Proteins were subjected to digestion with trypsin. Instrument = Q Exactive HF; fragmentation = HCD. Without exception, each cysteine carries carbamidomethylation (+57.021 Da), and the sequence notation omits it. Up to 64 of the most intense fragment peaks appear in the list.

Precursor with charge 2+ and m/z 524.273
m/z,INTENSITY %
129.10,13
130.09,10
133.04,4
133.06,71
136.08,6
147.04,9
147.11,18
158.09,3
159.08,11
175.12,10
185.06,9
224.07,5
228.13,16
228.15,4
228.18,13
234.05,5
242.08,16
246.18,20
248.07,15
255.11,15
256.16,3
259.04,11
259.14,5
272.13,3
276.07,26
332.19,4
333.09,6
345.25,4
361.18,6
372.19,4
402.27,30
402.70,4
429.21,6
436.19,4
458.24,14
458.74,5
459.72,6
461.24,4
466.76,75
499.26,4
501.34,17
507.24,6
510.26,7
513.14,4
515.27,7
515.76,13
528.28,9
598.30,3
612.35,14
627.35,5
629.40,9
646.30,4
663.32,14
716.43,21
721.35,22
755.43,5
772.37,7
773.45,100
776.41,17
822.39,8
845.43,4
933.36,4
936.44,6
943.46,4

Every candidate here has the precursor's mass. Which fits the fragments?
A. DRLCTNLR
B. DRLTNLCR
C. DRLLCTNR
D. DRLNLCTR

Which one? D, DRLNLCTR. Matched b and y ions stand at 6 for A, 5 for B, 5 for C and 8 for D.

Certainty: 99%
Marked peaks: 175.12 y1 +R; 436.19 y3 +CT; 663.32 y5 +NL; 776.41 y6 +L; 466.76 y7^2 +R; 272.13 b2 +DR; 499.26 b4 +LN; 772.37 b6 +LC; 158.09 y1-NH3; 259.14 y2-NH3; 646.30 y5-NH3; 458.24 y7-NH3^2; 255.11 b2-NH3; 515.27 precursor-H2O^2; 515.76 precursor-NH3^2; 133.04 imm(C(cam))